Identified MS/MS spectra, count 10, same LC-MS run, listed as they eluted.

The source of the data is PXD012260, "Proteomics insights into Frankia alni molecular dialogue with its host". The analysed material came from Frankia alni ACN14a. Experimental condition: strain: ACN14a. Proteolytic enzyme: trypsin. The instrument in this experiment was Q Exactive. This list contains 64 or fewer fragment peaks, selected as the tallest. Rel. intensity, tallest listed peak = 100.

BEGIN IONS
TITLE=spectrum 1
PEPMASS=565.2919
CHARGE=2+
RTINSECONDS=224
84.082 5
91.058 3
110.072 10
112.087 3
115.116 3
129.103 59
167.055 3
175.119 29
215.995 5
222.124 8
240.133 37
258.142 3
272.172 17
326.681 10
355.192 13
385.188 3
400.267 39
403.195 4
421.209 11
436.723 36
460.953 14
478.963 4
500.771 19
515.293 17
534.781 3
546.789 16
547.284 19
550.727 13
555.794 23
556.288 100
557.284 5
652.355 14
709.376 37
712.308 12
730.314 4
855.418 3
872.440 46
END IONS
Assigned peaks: 175.119 y1+; 272.172 y2+; 400.267 y3+; 515.293 y4+; 652.355 y5+; 326.681 y5++; 709.376 y6+; 355.192 y6++; 872.440 y7+; 436.723 y7++; 500.771 y8++; 258.142 b2+; 421.209 b3+; 730.314 b6+; 855.418 y7-NH3+; 240.133 b2-H2O+; 403.195 b3-H2O+; 712.308 b6-H2O+; 556.288 prec-H2O++; 84.082 imm K-NH3; 110.072 imm H; 112.087 imm R-NH3
Interpretation: EKYGHDKPR
ID confidence: 99%
Also possible: n/a

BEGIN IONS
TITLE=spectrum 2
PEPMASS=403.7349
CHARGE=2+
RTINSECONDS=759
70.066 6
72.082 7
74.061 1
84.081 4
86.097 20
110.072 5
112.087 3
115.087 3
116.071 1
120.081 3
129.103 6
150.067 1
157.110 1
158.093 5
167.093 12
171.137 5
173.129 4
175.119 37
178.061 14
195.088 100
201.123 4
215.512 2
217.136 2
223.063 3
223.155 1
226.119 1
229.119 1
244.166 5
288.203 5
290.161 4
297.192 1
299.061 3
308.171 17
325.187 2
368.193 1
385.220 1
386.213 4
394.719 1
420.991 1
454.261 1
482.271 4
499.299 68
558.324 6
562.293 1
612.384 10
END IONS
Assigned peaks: 175.119 y1+; 499.299 y5+; 612.384 y6+; 195.088 b2+; 308.171 b3+; 157.110 y1-H2O+; 158.093 y1-NH3+; 385.220 y4-NH3+; 482.271 y5-NH3+; 290.161 b3-H2O+; 167.093 a2+; 226.119 int. PGA; 325.187 int. PGAV; 70.066 imm P; 72.082 imm V; 86.097 imm L/I; 110.072 imm H; 112.087 imm R-NH3
Interpretation: GHIPGAVR
ID confidence: 90%
Also possible: n/a

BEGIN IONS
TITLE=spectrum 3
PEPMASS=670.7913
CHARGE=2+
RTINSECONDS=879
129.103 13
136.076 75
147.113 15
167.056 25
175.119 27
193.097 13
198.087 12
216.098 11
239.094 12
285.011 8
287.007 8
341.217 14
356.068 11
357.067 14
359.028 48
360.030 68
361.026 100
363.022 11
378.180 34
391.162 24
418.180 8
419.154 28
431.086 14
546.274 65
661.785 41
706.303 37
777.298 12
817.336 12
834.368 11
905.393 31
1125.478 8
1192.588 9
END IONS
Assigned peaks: 147.113 y1+; 378.180 y3+; 546.274 y5+; 706.303 y6+; 834.368 y7+; 905.393 y8+; 1125.478 y10+; 216.098 b2+; 129.103 y1-H2O+; 817.336 y7-NH3+; 198.087 b2-H2O+; 418.180 b4-H2O+; 419.154 b4-NH3+; 777.298 b7-H2O+; 661.785 prec-H2O++; 136.076 imm Y
Interpretation: QSGYAQC[Carbamidomethyl]PAC[Carbamidomethyl]AK
ID confidence: 99%
Also possible: n/a

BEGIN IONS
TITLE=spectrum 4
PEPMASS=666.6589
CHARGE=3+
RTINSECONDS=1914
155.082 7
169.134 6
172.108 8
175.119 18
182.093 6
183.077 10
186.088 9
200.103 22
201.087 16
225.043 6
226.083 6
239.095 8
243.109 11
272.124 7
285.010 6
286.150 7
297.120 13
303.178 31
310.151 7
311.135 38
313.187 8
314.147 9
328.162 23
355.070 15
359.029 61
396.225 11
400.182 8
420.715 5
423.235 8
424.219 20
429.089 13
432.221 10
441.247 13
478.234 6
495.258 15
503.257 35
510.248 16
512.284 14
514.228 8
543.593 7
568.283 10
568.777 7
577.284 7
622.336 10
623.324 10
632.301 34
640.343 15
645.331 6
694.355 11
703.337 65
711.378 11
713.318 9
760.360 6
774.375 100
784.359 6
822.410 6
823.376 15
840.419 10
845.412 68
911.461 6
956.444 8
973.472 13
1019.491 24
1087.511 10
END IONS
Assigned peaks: 175.119 y1+; 303.178 y2+; 432.221 y3+; 503.257 y4+; 632.301 y5+; 703.337 y6+; 774.375 y7+; 845.412 y8+; 973.472 y9+; 1087.511 y10+; 200.103 b2+; 328.162 b3+; 441.247 b4+; 512.284 b5+; 640.343 b6+; 711.378 b7+; 840.419 b8+; 911.461 b9+; 286.150 y2-NH3+; 956.444 y9-NH3+; 478.234 y9-H2O++; 182.093 b2-H2O+; 183.077 b2-NH3+; 310.151 b3-H2O+; 311.135 b3-NH3+; 423.235 b4-H2O+; 424.219 b4-NH3+; 495.258 b5-NH3+; 622.336 b6-H2O+; 694.355 b7-NH3+; 822.410 b8-H2O+; 172.108 a2+; 186.088 int. AN; 201.087 int. AE; 243.109 int. NQ; 272.124 int. AEA; 313.187 int. AQI; 314.147 int. ANQ; 400.182 int. AQAE
Interpretation: QAQIAQAEANQAAAEAEQR
ID confidence: 99%
Also possible: n/a

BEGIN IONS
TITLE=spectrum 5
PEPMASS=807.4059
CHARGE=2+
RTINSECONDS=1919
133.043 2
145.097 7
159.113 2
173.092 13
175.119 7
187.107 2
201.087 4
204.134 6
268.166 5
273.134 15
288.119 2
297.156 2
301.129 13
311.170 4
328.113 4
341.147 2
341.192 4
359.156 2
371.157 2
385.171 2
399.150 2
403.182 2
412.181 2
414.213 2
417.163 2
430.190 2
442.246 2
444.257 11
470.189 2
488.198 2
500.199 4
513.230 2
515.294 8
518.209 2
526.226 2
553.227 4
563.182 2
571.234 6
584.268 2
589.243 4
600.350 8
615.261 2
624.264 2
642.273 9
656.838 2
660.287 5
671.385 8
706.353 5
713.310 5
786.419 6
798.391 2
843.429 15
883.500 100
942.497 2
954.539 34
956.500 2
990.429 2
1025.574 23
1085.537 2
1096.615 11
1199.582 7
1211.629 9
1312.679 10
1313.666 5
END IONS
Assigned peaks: 175.119 y1+; 444.257 y4+; 515.294 y5+; 883.500 y9+; 442.246 y9++; 954.539 y10+; 1025.574 y11+; 1096.615 y12+; 1211.629 y13+; 1312.679 y14+; 656.838 y14++; 173.092 b2+; 403.182 b4+; 518.209 b5+; 589.243 b6+; 660.287 b7+; 385.171 b4-H2O+; 500.199 b5-H2O+; 571.234 b6-H2O+; 642.273 b7-H2O+; 713.310 b8-H2O+; 145.097 a2+; 798.391 prec-H2O++; 201.087 int. AE; 288.119 int. TDA; 311.170 int. AAAP; 359.156 int. TDAA; 417.163 int. AETD
Interpretation: TAETDAAAPASLAPTAR
ID confidence: 90%
Also possible: n/a

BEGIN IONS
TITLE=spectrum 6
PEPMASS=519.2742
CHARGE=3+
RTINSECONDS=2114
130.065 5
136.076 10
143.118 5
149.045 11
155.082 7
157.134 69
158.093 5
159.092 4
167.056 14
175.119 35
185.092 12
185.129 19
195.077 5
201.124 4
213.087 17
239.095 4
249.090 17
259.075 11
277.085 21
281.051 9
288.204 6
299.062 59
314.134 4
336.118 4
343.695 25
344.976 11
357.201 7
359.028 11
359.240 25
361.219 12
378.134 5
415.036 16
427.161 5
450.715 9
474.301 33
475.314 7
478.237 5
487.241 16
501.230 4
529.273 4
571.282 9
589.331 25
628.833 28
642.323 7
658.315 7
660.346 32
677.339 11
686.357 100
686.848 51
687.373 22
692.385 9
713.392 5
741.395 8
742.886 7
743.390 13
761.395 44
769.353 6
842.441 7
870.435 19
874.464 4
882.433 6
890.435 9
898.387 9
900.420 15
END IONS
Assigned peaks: 175.119 y1+; 361.219 y3+; 474.301 y4+; 589.331 y5+; 343.695 y6++; 628.833 y11++; 686.357 y12++; 742.886 y13++; 185.129 b2+; 642.323 b6+; 741.395 b7+; 870.435 b8+; 158.093 y1-NH3+; 677.339 y12-H2O++; 157.134 a2+; 713.392 a7+; 842.441 a8+; 185.092 int. PD-CO; 201.124 int. LS; 213.087 int. PD
Interpretation: ALDGREVEPDLSVR
ID confidence: 99%
Also possible: n/a

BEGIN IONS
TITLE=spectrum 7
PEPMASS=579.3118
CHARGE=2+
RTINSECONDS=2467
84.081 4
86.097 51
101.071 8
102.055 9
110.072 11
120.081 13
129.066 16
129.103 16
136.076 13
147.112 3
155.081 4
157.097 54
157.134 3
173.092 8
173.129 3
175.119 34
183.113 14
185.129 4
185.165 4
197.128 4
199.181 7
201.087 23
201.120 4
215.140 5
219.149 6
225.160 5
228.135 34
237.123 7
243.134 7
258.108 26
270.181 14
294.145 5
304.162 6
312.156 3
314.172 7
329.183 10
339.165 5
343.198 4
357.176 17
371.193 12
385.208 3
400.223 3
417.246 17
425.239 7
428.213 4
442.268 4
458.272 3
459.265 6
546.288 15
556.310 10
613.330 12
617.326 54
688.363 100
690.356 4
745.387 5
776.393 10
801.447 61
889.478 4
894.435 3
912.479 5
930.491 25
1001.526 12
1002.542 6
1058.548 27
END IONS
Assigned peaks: 175.119 y1+; 304.162 y2+; 417.246 y3+; 546.288 y4+; 617.326 y5+; 688.363 y6+; 801.447 y7+; 930.491 y8+; 1001.526 y9+; 1058.548 y10+; 157.097 b2+; 228.135 b3+; 357.176 b4+; 400.223 y3-NH3+; 912.479 y8-H2O+; 339.165 b4-H2O+; 129.103 a2+; 329.183 a4+; 101.071 int. GA-CO; 129.066 int. GA; 157.134 int. LA-CO; 173.092 int. AE-CO; 185.129 int. LA; 201.087 int. AE; 215.140 int. EL-CO; 243.134 int. EL; 258.108 int. GAE; 314.172 int. AEL; 371.193 int. GAEL; 385.208 int. AELA; 86.097 imm L/I; 102.055 imm E
Interpretation: VGAELAAELER
ID confidence: 99%
Also possible: n/a

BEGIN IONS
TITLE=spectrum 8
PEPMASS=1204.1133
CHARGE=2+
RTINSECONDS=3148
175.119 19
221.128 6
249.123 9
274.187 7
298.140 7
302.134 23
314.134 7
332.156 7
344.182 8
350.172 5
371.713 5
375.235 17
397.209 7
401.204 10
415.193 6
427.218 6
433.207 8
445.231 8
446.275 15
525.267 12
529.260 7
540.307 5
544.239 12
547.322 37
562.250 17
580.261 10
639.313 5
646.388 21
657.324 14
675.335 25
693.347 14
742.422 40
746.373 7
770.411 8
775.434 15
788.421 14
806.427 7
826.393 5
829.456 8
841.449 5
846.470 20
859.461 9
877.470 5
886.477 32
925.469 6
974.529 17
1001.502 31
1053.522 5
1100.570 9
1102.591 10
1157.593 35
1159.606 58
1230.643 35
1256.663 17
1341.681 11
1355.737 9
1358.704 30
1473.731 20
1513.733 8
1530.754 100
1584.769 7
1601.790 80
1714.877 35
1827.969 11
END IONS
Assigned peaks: 175.119 y1+; 274.187 y2+; 375.235 y3+; 446.275 y4+; 547.322 y5+; 646.388 y6+; 775.434 y7+; 846.470 y8+; 974.529 y9+; 1102.591 y10+; 1159.606 y11+; 1230.643 y12+; 1358.704 y13+; 1473.731 y14+; 1530.754 y15+; 1601.790 y16+; 1714.877 y17+; 1827.969 y18+; 249.123 b2+; 350.172 b3+; 580.261 b5+; 693.347 b6+; 806.427 b7+; 877.470 b8+; 1341.681 y13-NH3+; 1513.733 y15-NH3+; 1584.769 y16-NH3+; 332.156 b3-H2O+; 433.207 b4-H2O+; 562.250 b5-H2O+; 675.335 b6-H2O+; 788.421 b7-H2O+; 859.461 b8-H2O+; 221.128 a2+; 344.182 int. TEL; 401.204 int. AEVT; 445.231 int. TTEL
Interpretation: TFTTELLAGDQAGQQAEVTATVR
ID confidence: 99%
Also possible: n/a

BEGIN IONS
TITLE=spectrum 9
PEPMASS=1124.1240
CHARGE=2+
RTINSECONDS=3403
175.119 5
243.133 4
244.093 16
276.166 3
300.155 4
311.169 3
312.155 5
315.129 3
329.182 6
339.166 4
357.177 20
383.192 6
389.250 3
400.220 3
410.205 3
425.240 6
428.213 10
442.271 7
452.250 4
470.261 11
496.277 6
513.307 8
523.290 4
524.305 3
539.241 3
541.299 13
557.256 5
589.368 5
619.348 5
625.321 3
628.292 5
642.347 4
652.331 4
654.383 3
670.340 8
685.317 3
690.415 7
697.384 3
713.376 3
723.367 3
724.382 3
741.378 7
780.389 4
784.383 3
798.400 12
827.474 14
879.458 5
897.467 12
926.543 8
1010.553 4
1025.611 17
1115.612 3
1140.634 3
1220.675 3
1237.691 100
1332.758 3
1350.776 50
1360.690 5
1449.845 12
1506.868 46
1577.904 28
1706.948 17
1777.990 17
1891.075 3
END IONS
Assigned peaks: 175.119 y1+; 276.166 y2+; 389.250 y3+; 589.368 y5+; 690.415 y6+; 827.474 y7+; 926.543 y8+; 1025.611 y9+; 1140.634 y10+; 1237.691 y11+; 619.348 y11++; 1350.776 y12+; 1449.845 y13+; 1506.868 y14+; 1577.904 y15+; 1706.948 y16+; 1777.990 y17+; 1891.075 y18+; 244.093 b3+; 357.177 b4+; 470.261 b5+; 541.299 b6+; 670.340 b7+; 741.378 b8+; 798.400 b9+; 897.467 b10+; 1010.553 b11+; 1220.675 y11-NH3+; 1332.758 y12-H2O+; 339.166 b4-H2O+; 452.250 b5-H2O+; 523.290 b6-H2O+; 652.331 b7-H2O+; 723.367 b8-H2O+; 780.389 b9-H2O+; 879.458 b10-H2O+; 329.182 a4+; 513.307 a6+; 642.347 a7+; 1115.612 prec-NH3++; 243.133 int. EL; 300.155 int. GEL; 312.155 int. PDV; 425.240 int. VLPD
Interpretation: GGELLAEAGVLPDVVHTSLLTR
ID confidence: 99%
Also possible: n/a

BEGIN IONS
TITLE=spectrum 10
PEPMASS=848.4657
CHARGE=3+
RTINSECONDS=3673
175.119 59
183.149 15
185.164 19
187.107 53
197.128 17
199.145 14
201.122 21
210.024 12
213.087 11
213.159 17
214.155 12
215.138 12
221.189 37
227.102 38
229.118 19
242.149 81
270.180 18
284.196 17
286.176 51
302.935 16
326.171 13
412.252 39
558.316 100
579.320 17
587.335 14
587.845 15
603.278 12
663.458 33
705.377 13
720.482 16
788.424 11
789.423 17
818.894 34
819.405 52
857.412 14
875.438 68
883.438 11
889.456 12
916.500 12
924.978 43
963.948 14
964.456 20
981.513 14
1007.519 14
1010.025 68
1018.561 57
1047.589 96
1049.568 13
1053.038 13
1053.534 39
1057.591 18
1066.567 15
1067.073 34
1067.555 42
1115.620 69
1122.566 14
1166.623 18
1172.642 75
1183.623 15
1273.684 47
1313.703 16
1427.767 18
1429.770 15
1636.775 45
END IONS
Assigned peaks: 175.119 y1+; 788.424 y7+; 1636.775 y16+; 818.894 y16++; 875.438 y17++; 924.978 y18++; 981.513 y19++; 1010.025 y20++; 1066.567 y21++; 284.196 b3+; 412.252 b4+; 270.180 int. GIV; 1067.073 y21++ isotope
Interpretation: AVIQIGIVIGGADGTFDKSEQAVVR
ID confidence: 90%
Also possible: n/a